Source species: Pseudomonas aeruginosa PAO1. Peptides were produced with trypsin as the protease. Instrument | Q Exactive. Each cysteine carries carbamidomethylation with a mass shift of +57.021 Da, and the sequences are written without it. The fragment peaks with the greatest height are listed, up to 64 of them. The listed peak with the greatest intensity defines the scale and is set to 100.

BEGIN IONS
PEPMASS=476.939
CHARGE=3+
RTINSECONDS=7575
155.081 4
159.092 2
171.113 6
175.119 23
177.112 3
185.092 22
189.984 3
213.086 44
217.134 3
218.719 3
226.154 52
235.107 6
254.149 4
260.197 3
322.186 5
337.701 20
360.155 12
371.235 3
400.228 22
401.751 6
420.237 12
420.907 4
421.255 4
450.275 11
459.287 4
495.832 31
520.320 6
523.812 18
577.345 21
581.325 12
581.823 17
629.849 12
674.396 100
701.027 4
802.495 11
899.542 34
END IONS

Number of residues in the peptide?
13 residues in total.

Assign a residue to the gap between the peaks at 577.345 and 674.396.
The peaks are 97.051 apart, matching proline (P) with residue mass 97.053.

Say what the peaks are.
175.12 y1; 322.19 y2; 421.26 y3; 520.32 y4; 577.35 y5; 674.40 y6; 337.70 y6(2+); 802.50 y7; 401.75 y7(2+); 899.54 y8; 450.28 y8(2+); 523.81 y9(2+); 581.33 y10(2+); 629.85 y11(2+); 420.24 y11(3+); 171.11 b2; 155.08 int PG; 185.09 int PD-CO; 213.09 int PD; 226.15 int PK; 254.15 int PGV; 360.16 int PDF; 581.82 y10(2+) isotope

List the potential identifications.
AVPDFPKPGVVFR
Confidence in the match: firm